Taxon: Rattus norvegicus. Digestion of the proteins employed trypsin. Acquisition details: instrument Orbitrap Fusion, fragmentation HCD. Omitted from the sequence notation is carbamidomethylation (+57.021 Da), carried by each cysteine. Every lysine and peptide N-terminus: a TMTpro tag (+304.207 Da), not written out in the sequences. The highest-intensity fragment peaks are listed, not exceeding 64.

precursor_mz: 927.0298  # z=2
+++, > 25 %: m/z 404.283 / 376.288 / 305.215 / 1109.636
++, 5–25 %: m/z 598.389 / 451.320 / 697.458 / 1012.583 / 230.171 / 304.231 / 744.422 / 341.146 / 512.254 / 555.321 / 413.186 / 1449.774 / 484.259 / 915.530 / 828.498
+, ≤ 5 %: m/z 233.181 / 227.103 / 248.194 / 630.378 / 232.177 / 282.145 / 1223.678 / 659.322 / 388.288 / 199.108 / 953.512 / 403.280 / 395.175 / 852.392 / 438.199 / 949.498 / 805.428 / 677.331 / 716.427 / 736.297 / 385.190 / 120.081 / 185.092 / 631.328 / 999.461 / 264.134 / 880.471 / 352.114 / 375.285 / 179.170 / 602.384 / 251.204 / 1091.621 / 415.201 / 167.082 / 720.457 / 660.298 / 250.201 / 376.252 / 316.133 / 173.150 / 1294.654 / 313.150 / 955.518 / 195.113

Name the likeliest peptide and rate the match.
VPENPPSMVFK [99%]

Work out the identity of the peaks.
y1+ = 451.320; y2+ = 598.389; y3+ = 697.458; y4+ = 828.498; y5+ = 915.530; y6+ = 1012.583; y7+ = 1109.636; y7++ = 555.321; y8+ = 1223.678; y10+ = 1449.774; b1+ = 404.283; b3+ = 630.378; b4+ = 744.422; y7-H2O+ = 1091.621; a1+ = 376.288; a3+ = 602.384; a4+ = 716.427; internal PS-H2O = 167.082; internal PS = 185.092; internal PP = 195.113; internal PE-CO = 199.108; internal PE = 227.103; internal PPS-H2O = 264.134; internal PPS = 282.145; internal PSM = 316.133; internal PEN = 341.146; internal PPSM = 413.186; internal PSMV = 415.201; internal PENP = 438.199; internal PPSMV = 512.254; internal PPSMVF = 659.322; F immonium = 120.081; whole tag = 305.215

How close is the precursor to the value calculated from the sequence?
Taking 927.0280 as the calculated m/z, the error equals +2.0 ppm.

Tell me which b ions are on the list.
b1, b3 and b4.